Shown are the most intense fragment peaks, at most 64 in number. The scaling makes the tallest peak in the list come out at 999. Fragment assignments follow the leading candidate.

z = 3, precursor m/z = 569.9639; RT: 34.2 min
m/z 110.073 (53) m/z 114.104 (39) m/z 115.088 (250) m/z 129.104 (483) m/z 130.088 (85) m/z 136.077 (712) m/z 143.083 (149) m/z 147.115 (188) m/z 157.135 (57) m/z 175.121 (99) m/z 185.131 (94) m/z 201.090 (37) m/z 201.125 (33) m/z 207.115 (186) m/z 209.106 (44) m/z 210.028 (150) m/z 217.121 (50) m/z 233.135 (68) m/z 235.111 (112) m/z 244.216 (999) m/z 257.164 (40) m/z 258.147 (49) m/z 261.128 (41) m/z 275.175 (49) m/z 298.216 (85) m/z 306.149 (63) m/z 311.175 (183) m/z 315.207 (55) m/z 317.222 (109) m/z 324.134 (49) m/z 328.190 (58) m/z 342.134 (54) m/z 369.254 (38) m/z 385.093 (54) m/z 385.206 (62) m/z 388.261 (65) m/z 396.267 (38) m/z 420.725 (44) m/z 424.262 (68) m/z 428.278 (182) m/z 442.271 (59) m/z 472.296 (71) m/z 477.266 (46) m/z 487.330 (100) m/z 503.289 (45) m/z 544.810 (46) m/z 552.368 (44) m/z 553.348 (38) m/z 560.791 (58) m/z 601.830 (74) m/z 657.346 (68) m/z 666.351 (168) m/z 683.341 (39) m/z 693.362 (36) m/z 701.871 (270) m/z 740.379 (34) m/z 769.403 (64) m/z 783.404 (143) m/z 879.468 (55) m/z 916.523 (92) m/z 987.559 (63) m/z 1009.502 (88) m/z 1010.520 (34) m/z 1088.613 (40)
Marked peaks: y1 +K at 147.12 | y2 +Q at 275.18 | y3 +I at 388.26 | y4 +D at 503.29 | y8 at 916.52 | y9 +A at 987.56 | y10 +T at 1088.61 | y10²⁺ at 544.81 | y11²⁺ +N at 601.83 | y12²⁺ +E at 666.35 | y13²⁺ +A at 701.87 | y14²⁺ +Y at 783.40 | b2 +AA at 143.08 | b3 +Y at 306.15 | y1-H2O at 129.10 | y1-NH3 at 130.09 | y2-H2O at 257.16 | y2-NH3 at 258.15 | y12-H2O²⁺ at 657.35 | y13-NH3²⁺ at 693.36 | a2 at 115.09 | imm. Y at 136.08
Leading candidate: AAYAENTAGDKIDIQK (confidence 99%)
PTMs: none
Elemental formula: C73H118N20O27
Calculated monoisotopic mass: 1706.8475 Da
Precursor error: +13.1 ppm
Matched intensity: 45%
Bond coverage: 11 of 15
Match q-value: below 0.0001
Neutral mass: 1706.870 Da

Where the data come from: Recorded for this sample: material: bacterial cells; medium: meat simulation medium; time: exponential growth phase. The digest was prepared with trypsin. Fragmentation: HCD; instrument: Q Exactive HF-X.